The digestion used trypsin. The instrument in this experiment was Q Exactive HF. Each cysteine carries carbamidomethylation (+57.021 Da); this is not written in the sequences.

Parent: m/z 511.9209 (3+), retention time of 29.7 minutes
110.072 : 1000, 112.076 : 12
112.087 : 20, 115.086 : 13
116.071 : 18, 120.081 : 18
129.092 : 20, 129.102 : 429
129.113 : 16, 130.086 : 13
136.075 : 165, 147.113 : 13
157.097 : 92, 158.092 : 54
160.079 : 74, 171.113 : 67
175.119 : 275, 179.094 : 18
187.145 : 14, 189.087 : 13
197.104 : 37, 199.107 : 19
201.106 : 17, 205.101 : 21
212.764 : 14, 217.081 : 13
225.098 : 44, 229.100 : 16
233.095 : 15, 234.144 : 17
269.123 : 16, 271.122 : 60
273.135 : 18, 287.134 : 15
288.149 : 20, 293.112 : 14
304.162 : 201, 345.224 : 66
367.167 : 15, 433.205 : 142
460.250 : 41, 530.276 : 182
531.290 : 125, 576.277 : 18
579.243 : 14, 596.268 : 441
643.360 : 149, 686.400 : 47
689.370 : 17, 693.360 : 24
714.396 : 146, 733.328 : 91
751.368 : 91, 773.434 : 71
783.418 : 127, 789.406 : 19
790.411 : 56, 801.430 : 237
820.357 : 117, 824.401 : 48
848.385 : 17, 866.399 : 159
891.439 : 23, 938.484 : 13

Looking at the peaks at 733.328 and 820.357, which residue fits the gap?
A residue mass of 87.032, that of serine (S), matches the observed gap of 87.029.

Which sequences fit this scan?
1. MRLELASHYEER (confident)

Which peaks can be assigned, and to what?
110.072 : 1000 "imm. H", 112.076 : 12 "n/a"
112.087 : 20 "imm. R-NH3", 115.086 : 13 "n/a"
116.071 : 18 "n/a", 120.081 : 18 "n/a"
129.092 : 20 "n/a", 129.102 : 429 "n/a"
129.113 : 16 "imm. R", 130.086 : 13 "n/a"
136.075 : 165 "imm. Y", 147.113 : 13 "n/a"
157.097 : 92 "n/a", 158.092 : 54 "y1-NH3+"
160.079 : 74 "n/a", 171.113 : 67 "n/a"
175.119 : 275 "y1+", 179.094 : 18 "n/a"
187.145 : 14 "n/a", 189.087 : 13 "n/a"
197.104 : 37 "internal SH-CO", 199.107 : 19 "n/a"
201.106 : 17 "n/a", 205.101 : 21 "n/a"
212.764 : 14 "n/a", 217.081 : 13 "n/a"
225.098 : 44 "internal SH", 229.100 : 16 "n/a"
233.095 : 15 "n/a", 234.144 : 17 "n/a"
269.123 : 16 "n/a", 271.122 : 60 "b2-NH3+"
273.135 : 18 "n/a", 287.134 : 15 "y2-NH3+"
288.149 : 20 "b2+", 293.112 : 14 "internal YE"
304.162 : 201 "y2+", 345.224 : 66 "n/a"
367.167 : 15 "y5++", 433.205 : 142 "y3+"
460.250 : 41 "n/a", 530.276 : 182 "b4+"
531.290 : 125 "n/a", 576.277 : 18 "n/a"
579.243 : 14 "y4-NH3+", 596.268 : 441 "y4+"
643.360 : 149 "b5+", 686.400 : 47 "a6+"
689.370 : 17 "n/a", 693.360 : 24 "n/a"
714.396 : 146 "b6+", 733.328 : 91 "y5+"
751.368 : 91 "n/a", 773.434 : 71 "a7+"
783.418 : 127 "b7-H2O+", 789.406 : 19 "n/a"
790.411 : 56 "n/a", 801.430 : 237 "b7+"
820.357 : 117 "y6+", 824.401 : 48 "n/a"
848.385 : 17 "n/a", 866.399 : 159 "n/a"
891.439 : 23 "n/a", 938.484 : 13 "b8+"

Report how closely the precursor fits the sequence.
Error +0.2 ppm vs. calculated m/z 511.9208.